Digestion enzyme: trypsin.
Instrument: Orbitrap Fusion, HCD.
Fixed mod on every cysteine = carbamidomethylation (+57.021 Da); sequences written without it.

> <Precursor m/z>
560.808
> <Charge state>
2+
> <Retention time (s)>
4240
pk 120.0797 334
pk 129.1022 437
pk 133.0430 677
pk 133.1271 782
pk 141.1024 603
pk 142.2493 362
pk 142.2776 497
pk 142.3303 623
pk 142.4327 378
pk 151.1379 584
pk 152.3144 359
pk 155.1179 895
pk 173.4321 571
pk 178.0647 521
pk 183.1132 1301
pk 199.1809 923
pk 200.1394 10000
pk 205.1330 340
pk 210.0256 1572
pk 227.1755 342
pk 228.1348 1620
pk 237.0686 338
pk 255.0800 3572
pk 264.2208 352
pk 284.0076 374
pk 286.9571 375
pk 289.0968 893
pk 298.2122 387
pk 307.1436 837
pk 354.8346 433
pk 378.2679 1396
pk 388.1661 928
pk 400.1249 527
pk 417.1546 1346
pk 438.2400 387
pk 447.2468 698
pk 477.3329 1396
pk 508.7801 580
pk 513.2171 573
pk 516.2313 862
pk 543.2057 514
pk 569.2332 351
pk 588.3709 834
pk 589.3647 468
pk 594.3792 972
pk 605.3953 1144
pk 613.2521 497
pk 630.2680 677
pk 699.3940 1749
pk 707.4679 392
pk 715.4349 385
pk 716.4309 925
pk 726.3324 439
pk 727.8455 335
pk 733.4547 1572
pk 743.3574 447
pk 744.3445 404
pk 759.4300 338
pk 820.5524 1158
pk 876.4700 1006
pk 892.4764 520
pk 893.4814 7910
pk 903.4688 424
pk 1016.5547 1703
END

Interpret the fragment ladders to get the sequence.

The precursor appears at m/z 560.808 with charge 2+; its neutral mass is 1119.601 Da.

y ions read from the C-terminal end; the starting point is water plus a proton (19.018):
y1 151.1379: +132.1201 = K(+4.03)
y2 264.2208: +113.0829 = L/I
y3 378.2679: +114.0471 = N
y4 477.3329: +99.0650 = V
y5 605.3953: +128.0624 = Q
y6 733.4547: +128.0594 = Q
y7 893.4814: +160.0267 = C(+57.02)
From the last y ion to the whole peptide (MH+): 227.13 = possibly A + R, or L/I + N, or Q + V (order not shown)

b ladder as read from the N-terminus, with a proton (1.007) as the base:
b2 228.1348: +227.1275 = possibly A + R, or L/I + N, or Q + V (order not shown)
b3 388.1661: +160.0313 = C(+57.02)
b4 516.2313: +128.0652 = Q
b6 743.3574: +227.1261 = possibly A + R, or L/I + N, or Q + V (order not shown)
Going from the last b ion to the whole peptide (MH+ minus water): 359.24 = a gap, left open

These singly charged ions give only part of the sequence: <gap 227.1275>CQQVNLK[Label:2H(4)]. L is written for L/I.

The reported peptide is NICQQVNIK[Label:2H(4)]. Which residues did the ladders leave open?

NI accounts for the 227.1275 gap (calc. 227.127).
Whole peptide: calculated 1119.601 Da, measured 1119.601.

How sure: very strong, 99%
Peaks accounted for: 151.1379 [y1], 264.2208 [y2], 378.2679 [y3], 477.3329 [y4], 605.3953 [y5], 733.4547 [y6], 893.4814 [y7], 447.2468 [y7^2+], 228.1348 [b2], 388.1661 [b3], 516.2313 [b4], 743.3574 [b6], 133.1271 [y1-H2O], 588.3709 [y5-NH3], 716.4309 [y6-NH3], 876.4700 [y7-NH3], 726.3324 [b6-NH3], 200.1394 [a2], 289.0968 [int. CQ], 417.1546 [int. CQQ], 133.0430 [imm C(cam)]